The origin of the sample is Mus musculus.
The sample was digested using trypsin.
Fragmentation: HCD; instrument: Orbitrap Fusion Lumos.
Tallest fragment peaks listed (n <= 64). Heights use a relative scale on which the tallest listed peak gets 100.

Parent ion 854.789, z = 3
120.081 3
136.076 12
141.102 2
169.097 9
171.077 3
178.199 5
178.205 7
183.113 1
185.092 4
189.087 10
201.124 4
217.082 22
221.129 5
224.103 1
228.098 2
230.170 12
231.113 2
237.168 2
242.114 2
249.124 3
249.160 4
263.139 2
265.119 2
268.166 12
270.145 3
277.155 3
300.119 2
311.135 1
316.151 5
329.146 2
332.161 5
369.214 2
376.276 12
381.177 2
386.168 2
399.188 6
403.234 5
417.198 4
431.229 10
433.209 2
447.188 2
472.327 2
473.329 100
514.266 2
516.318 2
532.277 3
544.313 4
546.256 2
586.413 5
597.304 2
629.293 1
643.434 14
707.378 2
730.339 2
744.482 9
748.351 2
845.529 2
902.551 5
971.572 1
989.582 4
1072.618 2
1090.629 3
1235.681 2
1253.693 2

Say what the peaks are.
y1+ = 376.28, y2+ = 473.33, y2++ = 237.17, y3+ = 586.41, y4+ = 643.43, y5+ = 744.48, y6+ = 845.53, y7+ = 902.55, y8+ = 989.58, y9+ = 1090.63, y10+ = 1253.69, b2+ = 217.08, b3+ = 316.15, b4+ = 417.20, y8-H2O+ = 971.57, y9-H2O+ = 1072.62, y10-H2O+ = 1235.68, b4-H2O+ = 399.19, b5-H2O+ = 546.26, b7-H2O+ = 748.35, a2+ = 189.09, internal-PA-CO = 141.10, internal-PA = 169.10, internal-VT-H2O = 183.11, internal-VT = 201.12, internal-TF-CO = 221.13, internal-TF-H2O = 231.11, internal-TF = 249.12, internal-YI-CO = 249.16, internal-VY = 263.14, internal-YT = 265.12, internal-PAV = 268.17, internal-TPA = 270.15, internal-YI = 277.16, internal-TPAV = 369.21, internal-PAVY = 431.23, internal-PAVYI = 544.31, internal-PAVYIY = 707.38, immonium F = 120.08, immonium Y = 136.08, intact tag = 230.17

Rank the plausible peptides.
SEVTFTTPAVYIYTSGTTGLPK(+229.16) (99%)